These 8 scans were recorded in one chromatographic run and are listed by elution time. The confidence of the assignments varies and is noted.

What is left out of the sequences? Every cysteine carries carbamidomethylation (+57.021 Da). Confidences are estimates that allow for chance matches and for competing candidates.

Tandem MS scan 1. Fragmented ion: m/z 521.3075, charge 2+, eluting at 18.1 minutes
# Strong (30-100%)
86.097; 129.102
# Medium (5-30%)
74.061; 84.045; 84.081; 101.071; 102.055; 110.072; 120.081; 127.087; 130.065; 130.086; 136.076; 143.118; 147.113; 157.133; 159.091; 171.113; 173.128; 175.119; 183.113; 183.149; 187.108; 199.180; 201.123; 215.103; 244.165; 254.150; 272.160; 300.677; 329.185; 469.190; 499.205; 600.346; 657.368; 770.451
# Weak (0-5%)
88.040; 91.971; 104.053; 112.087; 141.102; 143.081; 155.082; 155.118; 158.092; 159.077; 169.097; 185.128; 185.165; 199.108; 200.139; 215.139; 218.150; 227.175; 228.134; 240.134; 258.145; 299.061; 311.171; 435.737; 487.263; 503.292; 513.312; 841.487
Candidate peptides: no peptide assigned

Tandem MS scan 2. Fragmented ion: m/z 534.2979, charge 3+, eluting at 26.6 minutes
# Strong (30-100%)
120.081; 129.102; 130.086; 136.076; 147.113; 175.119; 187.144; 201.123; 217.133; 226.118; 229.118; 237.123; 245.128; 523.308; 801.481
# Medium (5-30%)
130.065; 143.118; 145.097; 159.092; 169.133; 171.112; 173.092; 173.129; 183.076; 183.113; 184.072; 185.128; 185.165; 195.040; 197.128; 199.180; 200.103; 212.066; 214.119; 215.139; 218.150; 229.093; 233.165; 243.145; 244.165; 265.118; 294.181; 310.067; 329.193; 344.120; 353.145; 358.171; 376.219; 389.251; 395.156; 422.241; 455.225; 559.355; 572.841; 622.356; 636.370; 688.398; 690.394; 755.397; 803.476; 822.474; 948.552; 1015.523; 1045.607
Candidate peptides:
  AQGTPPVQSVIFSAAK | confident, 98%
Error: +6.1 ppm; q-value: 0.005; Residues the ladder does not order: A1-Q2, G3-T4, P6-Q8, S9-V10, I11-F12
Explained peaks:
120.081  immonium F
129.102  y1-18
130.086  y1-17
145.097  y3^2
147.113  y1
183.076  b2-17
200.103  b2
201.123  y2-17
218.150  y2
294.181  int. PPV
358.171  b4
376.219  y4
422.241  int. PPVQ
455.225  b5
622.356  y12^2
636.370  y6
822.474  y8
Likely also present: NNDIVPFIEAVNKK, 3+, precursor 534.29. Ions: b2 229.093, b3 344.120, y3 389.251, y5 559.355, y6 688.398, y7 801.481, y8 948.552, y9 1045.607

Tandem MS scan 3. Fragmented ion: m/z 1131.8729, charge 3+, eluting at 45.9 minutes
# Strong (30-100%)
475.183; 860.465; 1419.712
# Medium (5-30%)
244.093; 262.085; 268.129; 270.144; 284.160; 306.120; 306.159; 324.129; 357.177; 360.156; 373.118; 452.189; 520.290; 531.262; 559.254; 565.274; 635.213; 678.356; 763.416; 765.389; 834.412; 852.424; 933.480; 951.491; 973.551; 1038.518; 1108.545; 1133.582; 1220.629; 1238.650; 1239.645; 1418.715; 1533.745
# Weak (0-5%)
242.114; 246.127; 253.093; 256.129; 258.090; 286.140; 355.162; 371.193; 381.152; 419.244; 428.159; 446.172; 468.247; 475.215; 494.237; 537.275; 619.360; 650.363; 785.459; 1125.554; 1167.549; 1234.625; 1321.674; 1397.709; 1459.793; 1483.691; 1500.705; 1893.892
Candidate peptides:
  AHDQLISSVSSITCPDFDPSTCLPGSVTLMR picked at isotope +2 | confident, 99%
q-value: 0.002; Residues the ladder does not order: A1-D3, T13-F17, P19-S20, G25-S26, M30-R31
Explained peaks:
242.114  int. PGS
244.093  int. DQ
253.093  int. HD
258.090  int. CP
262.085  int. TC
268.129  int. PST-18
286.140  int. PST
306.120  b3-18
306.159  y2
324.129  b3
357.177  int. DQL
360.156  int. PDF
373.118  int. CPD
381.152  int. HDQ
419.244  y3
446.172  int. PSTC
452.189  b4
475.183  int. PDFD
494.237  int. HDQL
520.290  y4
537.275  a5
559.254  int. PSTCL
565.274  b5
619.360  y5
650.363  a6
678.356  b6
763.416  y7
765.389  b7
834.412  b8-18
852.424  b8
860.465  y8
933.480  b9-18
951.491  b9
973.551  y9
1038.518  b10
1125.554  b11
1133.582  y10
1220.629  b12-18
1234.625  y11
1238.650  b12
1239.645  b12 iso1
1418.715  y13
1419.712  y13 iso1
1533.745  y14

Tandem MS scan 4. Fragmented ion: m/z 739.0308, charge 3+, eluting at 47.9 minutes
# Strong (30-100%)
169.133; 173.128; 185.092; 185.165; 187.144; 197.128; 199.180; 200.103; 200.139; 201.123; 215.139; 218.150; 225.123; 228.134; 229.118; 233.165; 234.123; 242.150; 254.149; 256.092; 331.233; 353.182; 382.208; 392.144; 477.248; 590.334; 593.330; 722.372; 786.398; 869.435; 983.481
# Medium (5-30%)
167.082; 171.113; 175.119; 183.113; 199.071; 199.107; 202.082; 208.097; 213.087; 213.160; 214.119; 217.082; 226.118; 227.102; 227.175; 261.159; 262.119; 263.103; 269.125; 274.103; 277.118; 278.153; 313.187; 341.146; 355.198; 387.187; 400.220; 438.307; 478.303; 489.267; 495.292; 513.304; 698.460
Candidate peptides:
  LQGTIGTDINSMNFEDFIAK picked at isotope +1 | fairly confident, 95%
  LQGTIGTDIN(+0.98)SMNFEDFIAK | doubtful, 5%
A deamidated peptide is hard to tell from a heavier isotope of the unmodified one.
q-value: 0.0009; Residues the ladder does not order: L1-Q2, G3-T4, G6-D8, I9-M12, A19-K20
Explained peaks for the first candidate:
200.139  y2-18
201.123  y2-17
218.150  y2
225.123  b2-17
242.150  b2
256.092  int. GTD-18
274.103  int. GTD
331.233  y3
382.208  b4-18
387.187  int. IGTD
392.144  int. FED
400.220  b4
478.303  y4
495.292  b5-18
513.304  b5
593.330  y5
722.372  y6
786.398  b8
869.435  y7
983.481  y8

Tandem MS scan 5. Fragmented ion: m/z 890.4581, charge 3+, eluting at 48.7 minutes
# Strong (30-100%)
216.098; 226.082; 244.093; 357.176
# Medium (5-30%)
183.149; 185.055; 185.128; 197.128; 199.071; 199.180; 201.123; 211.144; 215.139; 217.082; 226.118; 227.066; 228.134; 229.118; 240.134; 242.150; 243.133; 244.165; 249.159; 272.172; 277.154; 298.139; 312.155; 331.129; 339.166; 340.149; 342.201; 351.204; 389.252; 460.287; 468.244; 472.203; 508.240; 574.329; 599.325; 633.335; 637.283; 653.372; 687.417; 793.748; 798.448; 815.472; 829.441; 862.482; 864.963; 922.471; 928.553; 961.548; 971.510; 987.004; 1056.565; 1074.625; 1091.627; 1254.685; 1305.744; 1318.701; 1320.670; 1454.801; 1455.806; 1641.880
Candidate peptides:
  NELLDIQDSWSLYYLQLNANKK picked at isotope +1 | tentative, 50%
  NELLDIQ(+0.98)DSWSLYYLQLNANKK | doubtful, 10%
  other | tentative, 40%
Explained peaks for the first candidate:
201.123  int. SL
215.139  int. EL-28
216.098  a2
226.082  b2-18
227.066  b2-17
228.134  int. LN
229.118  int. LD
242.150  int. IQ
243.133  int. EL
244.093  b2
249.159  int. LY-28
277.154  int. LY
339.166  b3-18
340.149  b3-17
342.201  int. LLD
357.176  b3
389.252  y3
460.287  y4
472.203  int. DIQD
574.329  y5
687.417  y6
798.448  y7-17
815.472  y7
928.553  y8
1091.627  y9
1254.685  y10
1454.801  y12
1455.806  y12 iso1

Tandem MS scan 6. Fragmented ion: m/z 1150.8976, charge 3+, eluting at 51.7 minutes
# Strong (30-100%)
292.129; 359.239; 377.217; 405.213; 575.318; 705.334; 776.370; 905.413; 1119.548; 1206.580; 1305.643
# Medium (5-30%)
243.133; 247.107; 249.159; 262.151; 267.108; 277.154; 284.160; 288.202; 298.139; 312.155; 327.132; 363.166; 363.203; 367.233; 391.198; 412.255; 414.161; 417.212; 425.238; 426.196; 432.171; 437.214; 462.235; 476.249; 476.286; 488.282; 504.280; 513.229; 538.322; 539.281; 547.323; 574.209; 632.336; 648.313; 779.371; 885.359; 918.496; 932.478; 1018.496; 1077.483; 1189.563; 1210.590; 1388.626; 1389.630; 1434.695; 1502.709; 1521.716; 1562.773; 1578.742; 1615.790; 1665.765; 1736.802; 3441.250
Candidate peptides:
  GAYIVAGSDENPDVILVASGSEVSTLEAGCEALR picked at isotope +1 | tentative, 55%
  GAYIVAGSDEN(+0.98)PDVILVASGSEVSTLEAGCEALR | doubtful, 5%
  other | tentative, 40%
A deamidated peptide is hard to tell from a heavier isotope of the unmodified one.
Explained peaks for the first candidate:
243.133  int. LE
249.159  int. YI-28
277.154  int. YI
288.202  y2
292.129  b3
312.155  int. PDV
327.132  int. NPD
359.239  y3
377.217  a4
405.213  b4
425.238  int. PDVI
426.196  int. NPDV
476.286  a5
488.282  y4
504.280  b5
538.322  int. PDVIL
547.323  a6
575.318  b6
632.336  b7
648.313  y5
705.334  y6
776.370  y7
905.413  y8
1018.496  y9
1077.483  b11
1119.548  y10
1206.580  y11
1305.643  y12
1388.626  b14
1389.630  b14 iso1
1434.695  y13
1521.716  y14
1578.742  y15
1665.765  y16
1736.802  y17

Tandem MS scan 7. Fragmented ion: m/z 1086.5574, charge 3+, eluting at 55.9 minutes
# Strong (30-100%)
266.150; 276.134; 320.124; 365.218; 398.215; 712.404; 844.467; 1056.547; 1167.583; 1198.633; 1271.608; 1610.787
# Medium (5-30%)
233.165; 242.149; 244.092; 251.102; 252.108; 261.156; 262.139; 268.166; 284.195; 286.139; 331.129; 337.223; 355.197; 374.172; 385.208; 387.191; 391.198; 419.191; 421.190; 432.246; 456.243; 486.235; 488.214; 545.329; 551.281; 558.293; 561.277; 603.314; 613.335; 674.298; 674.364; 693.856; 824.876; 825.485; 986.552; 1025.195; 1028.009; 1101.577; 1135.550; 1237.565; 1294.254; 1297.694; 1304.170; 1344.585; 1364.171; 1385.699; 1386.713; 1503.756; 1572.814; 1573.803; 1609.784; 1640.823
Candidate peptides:
  ADPPAVTFVLTGETDGIFQIQPDGLLYHNK picked at isotope +1 | leaning, 80%
  ADPPAVTFVLTGETDGIFQ(+0.98)IQPDGLLYHNK | doubtful, 5%
A deamidated peptide is hard to tell from a heavier isotope of the unmodified one.
Explained peaks for the first candidate:
261.156  y2
266.150  int. PPA
268.166  int. PAV
284.195  int. GLL
286.139  int. DGI
365.218  int. PPAV
387.191  int. TDGI
398.215  y3
551.281  b6
561.277  y4
613.335  int. PPAVTF
674.364  y5
844.467  y7
1056.547  y9
1167.583  y10-17
1297.694  y11
1572.814  y13

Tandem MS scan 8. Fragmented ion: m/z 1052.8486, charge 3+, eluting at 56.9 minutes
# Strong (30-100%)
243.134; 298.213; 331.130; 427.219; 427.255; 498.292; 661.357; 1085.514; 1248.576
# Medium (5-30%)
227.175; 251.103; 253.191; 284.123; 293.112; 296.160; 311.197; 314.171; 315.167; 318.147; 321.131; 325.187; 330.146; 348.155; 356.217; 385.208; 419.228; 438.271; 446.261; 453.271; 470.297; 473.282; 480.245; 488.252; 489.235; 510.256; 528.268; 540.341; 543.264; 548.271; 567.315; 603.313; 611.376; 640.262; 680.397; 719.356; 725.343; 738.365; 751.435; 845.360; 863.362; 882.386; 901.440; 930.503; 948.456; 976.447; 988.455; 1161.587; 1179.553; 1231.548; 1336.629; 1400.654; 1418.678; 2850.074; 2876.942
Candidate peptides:
  AIIEIAYSAPLTDTMM(+15.99)GIYPSYYELEGK picked at isotope +1 | tentative, 50%
  AIIEIAYSAPLTDTM(+15.99)MGIYPSYYELEGK picked at isotope +1 | doubtful, 35%
Positional isomers that this scan does not fully resolve.
Explained peaks for the first candidate:
227.175  int. II
243.134  int. IE
251.103  int. YS
293.112  int. YE
296.160  int. EIA-18
298.213  b3
314.171  int. EIA
315.167  y3-18
318.147  int. M(+15.99)GI
330.146  int. YPS-18
348.155  int. YPS
356.217  int. IIE
427.219  int. PLTD
427.255  b4
446.261  y4
528.268  int. PLTDT
540.341  b5
543.264  y9^2
611.376  b6
640.262  int. PSYYE
738.365  y6
901.440  y7
988.455  y8
1085.514  y9
1231.548  y10-17
1248.576  y10
1418.678  y12

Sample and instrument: Proteolysis was carried out with trypsin. Fragmentation by HCD; spectra measured on Q Exactive.